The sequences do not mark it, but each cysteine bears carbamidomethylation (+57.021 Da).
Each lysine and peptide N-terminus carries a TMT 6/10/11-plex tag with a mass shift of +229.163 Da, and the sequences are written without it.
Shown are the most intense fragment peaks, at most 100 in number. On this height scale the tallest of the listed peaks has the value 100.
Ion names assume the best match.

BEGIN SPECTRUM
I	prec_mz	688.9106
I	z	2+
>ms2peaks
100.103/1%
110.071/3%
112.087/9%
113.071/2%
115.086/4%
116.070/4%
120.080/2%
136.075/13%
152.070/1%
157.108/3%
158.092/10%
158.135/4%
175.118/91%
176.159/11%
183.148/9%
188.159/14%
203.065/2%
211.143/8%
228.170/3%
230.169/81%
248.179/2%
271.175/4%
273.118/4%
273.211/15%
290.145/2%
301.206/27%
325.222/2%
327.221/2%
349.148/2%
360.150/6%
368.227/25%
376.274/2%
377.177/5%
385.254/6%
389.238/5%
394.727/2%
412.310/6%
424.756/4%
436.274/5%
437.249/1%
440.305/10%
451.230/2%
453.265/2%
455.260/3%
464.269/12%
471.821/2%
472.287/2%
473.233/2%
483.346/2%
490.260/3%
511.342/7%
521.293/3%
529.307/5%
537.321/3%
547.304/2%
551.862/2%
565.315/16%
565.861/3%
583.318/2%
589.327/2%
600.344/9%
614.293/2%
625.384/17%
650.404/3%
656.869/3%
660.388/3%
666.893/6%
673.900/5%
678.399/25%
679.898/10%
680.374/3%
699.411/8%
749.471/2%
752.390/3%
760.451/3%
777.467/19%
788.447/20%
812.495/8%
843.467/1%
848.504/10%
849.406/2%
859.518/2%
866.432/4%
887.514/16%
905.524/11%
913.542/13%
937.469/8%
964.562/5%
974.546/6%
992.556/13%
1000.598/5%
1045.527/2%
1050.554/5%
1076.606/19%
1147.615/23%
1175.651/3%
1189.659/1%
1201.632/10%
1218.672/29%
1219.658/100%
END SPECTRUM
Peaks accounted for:
175.118: y1
385.254: y3
472.287: y4
529.307: y5
600.344: y6
699.411: y7
812.495: y8
913.542: y9
1076.606: y10
301.206: b1
464.269: b2
565.315: b3
678.399: b4
777.467: b5
848.504: b6
905.524: b7
992.556: b8
157.108: y1-H2O
158.092: y1-NH3
271.175: y2-NH3
368.227: y3-NH3
455.260: y4-NH3
583.318: y6-NH3
547.304: b3-H2O
660.388: b4-H2O
887.514: b7-H2O
974.546: b8-H2O
273.211: a1
436.274: a2
537.321: a3
650.404: a4
749.471: a5
964.562: a8
679.898: precursor-H2O^2
183.148: int PL-CO
211.143: int PL
112.087: imm R-NH3
136.075: imm Y
230.169: whole tag
Assignment: AYTLVAGSPLR
Match confidence: 0.99
Mods: only the fixed ones; Precursor error: +2.9 ppm; Intensity explained: 57%; Bonds covered: 9 of 10; Protein match: Cullin-associated NEDD8-dissociated protein 1 (NEMVEDRAFT_v1g128552, A7SR99); Position in protein: 633-643; Protein's organism: Nematostella vectensis; Measured neutral mass: 1375.807 Da

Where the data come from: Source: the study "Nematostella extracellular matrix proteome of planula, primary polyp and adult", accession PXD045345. The sample comes from Nematostella vectensis. Recorded for this sample: material: decellularized mesoglea (extracellular matrix). Protease: trypsin. What were the spectra measured on? Q Exactive.